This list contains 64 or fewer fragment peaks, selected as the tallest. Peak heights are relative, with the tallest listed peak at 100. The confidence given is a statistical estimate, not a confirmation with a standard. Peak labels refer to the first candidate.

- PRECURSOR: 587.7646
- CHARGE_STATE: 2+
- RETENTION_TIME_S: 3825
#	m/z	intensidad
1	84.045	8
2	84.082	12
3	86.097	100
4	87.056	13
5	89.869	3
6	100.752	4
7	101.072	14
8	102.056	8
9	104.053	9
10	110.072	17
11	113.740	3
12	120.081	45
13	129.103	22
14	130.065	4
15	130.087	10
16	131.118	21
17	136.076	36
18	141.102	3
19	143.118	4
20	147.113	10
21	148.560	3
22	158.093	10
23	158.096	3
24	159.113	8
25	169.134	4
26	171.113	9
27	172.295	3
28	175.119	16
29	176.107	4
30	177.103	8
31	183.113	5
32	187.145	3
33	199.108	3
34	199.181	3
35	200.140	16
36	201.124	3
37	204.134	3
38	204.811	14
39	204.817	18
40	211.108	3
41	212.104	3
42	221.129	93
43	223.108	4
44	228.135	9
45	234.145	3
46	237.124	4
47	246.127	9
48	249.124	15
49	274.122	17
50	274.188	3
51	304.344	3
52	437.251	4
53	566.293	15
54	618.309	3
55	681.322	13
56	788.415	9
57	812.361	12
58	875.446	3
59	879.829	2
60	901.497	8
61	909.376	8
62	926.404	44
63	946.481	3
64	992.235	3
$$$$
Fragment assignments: y1 at 175.119, y2 at 274.188, y3 at 437.251, y4 at 566.293, y5 at 681.322, y6 at 812.361, y7 at 926.404, b2 at 249.124, y1-17 at 158.093, y7-17 at 909.376, a2 at 221.129, immonium E-18 at 84.045, immonium N at 87.056, immonium E at 102.056, immonium M at 104.053, immonium F at 120.081, immonium Y at 136.076
ID: TFNMDEYVR
Confidence in the match: 99%
Mods: none; Precursor mass error: +1.9 ppm; Bonds covered: 7 of 8; Neutral mass: 1173.515 Da; Stretches of unproven order: T1-F2

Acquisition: The protein sample was treated with trypsin for digestion. Tandem mass spectra were obtained on Q Exactive.